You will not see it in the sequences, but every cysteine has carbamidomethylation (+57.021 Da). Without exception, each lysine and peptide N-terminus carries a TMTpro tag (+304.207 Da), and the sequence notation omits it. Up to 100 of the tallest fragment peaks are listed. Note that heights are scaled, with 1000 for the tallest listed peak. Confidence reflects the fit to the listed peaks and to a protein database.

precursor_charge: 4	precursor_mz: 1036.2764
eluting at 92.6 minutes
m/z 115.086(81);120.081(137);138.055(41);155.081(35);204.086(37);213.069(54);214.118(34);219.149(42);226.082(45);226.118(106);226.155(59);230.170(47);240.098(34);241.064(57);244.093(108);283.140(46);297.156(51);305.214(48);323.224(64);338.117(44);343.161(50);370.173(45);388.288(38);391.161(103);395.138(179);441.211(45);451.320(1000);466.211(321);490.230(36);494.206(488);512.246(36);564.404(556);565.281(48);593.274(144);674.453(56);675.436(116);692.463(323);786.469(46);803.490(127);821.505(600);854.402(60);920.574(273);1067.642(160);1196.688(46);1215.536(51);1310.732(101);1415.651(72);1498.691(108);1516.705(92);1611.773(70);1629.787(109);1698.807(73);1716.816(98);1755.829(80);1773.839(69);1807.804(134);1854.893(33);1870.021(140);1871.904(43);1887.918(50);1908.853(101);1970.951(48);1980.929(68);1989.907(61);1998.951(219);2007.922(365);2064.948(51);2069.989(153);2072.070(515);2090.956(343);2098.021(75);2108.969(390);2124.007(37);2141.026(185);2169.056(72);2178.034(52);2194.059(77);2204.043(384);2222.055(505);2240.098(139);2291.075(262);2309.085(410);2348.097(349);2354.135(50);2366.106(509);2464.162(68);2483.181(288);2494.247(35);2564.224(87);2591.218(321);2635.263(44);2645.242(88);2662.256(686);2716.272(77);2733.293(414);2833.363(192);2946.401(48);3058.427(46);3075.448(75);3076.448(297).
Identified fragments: 451.320 is y1 +K | 564.404 is y2 +L | 692.463 is y3 +Q | 821.505 is y4 +E | 920.574 is y5 +V | 1067.642 is y6 +F | 1196.688 is y7 +E | 1310.732 is y8 +N | 1807.804 is b14 | 1908.853 is b15 +T | 2007.922 is b16 +V | 2108.969 is b17 +T | 2222.055 is b18 +I | 2309.085 is b19 +S | 2366.106 is b20 +G | 2591.218 is b22 +PQ | 2662.256 is b23 +A | 2733.293 is b24 +A | 2946.401 is b26 +VN | 3075.448 is b27 +E | 1611.773 is b28²⁺ +F | 674.453 is y3-H2O | 675.436 is y3-NH3 | 803.490 is y4-H2O | 1989.907 is b16-H2O | 2090.956 is b17-H2O | 2204.043 is b18-H2O | 2291.075 is b19-H2O | 2348.097 is b20-H2O | 2645.242 is b23-NH3 | 2716.272 is b24-NH3 | 3058.427 is b27-NH3 | 1716.816 is b30-H2O²⁺ | 2194.059 is a18 | 155.081 is PG internal | 214.118 is VN internal | 226.082 is NE-H2O internal | 226.118 is PQ internal | 244.093 is NE internal | 283.140 is GPQ internal | 297.156 is PQA internal | 343.161 is VNE internal | 370.173 is SGPQ internal | 391.161 is NEF internal | 490.230 is VNEF internal | 120.081 is imm(F) | 305.214 is whole tag
Sequences that fit:
- CPPGVVPACHN[-17.0265]SEDTVTISGPQAAVNEFVEQLK: 60%
Precursor neutral mass: 4141.076 Da

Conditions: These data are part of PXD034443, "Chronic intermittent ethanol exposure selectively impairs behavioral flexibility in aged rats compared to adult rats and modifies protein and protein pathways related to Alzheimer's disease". The sample was sourced from Rattus norvegicus. Protease: trypsin. Tandem mass spectra were obtained on Q Exactive HF.